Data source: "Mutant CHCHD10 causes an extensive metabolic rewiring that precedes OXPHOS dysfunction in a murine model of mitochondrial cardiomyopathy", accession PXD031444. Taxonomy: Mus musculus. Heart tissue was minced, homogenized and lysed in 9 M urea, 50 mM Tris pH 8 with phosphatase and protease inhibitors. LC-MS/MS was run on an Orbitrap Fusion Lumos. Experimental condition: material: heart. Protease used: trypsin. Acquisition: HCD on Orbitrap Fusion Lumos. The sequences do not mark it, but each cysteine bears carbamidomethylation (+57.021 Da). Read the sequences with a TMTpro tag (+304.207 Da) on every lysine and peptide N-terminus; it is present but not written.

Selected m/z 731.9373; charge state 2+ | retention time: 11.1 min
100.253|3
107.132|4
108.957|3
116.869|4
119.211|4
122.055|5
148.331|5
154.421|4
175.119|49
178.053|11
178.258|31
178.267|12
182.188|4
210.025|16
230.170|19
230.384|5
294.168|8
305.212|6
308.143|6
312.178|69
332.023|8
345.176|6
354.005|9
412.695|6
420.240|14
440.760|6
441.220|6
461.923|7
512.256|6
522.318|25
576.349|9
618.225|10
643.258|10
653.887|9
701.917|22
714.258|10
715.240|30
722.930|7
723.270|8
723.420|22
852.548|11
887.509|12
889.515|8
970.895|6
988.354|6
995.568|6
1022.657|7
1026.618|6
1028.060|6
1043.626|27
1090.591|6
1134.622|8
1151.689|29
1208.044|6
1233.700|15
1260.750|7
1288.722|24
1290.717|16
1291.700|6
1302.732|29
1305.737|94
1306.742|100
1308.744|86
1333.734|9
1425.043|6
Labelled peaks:
* 175.12 = y1 +R
* 312.18 = y2 +H
* 441.22 = y3 +E
* 512.26 = y4 +A
* 1043.63 = y6 +KV
* 522.32 = y6(2+)
* 420.24 = b1 +D
* 852.55 = b2 +K
* 1022.66 = b4 +VA
* 1151.69 = b5 +E
* 576.35 = b5(2+)
* 294.17 = y2-H2O
* 722.93 = precursor-H2O(2+)
* 723.42 = precursor-NH3(2+)
* 305.21 = cleaved tag
Peptide: DKVAEHR
Conf.: confident
Modifications: only the fixed ones
Theoretical neutral mass: 1461.8549 Da
Bonds covered: 6 of 6
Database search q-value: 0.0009
Species: Mus musculus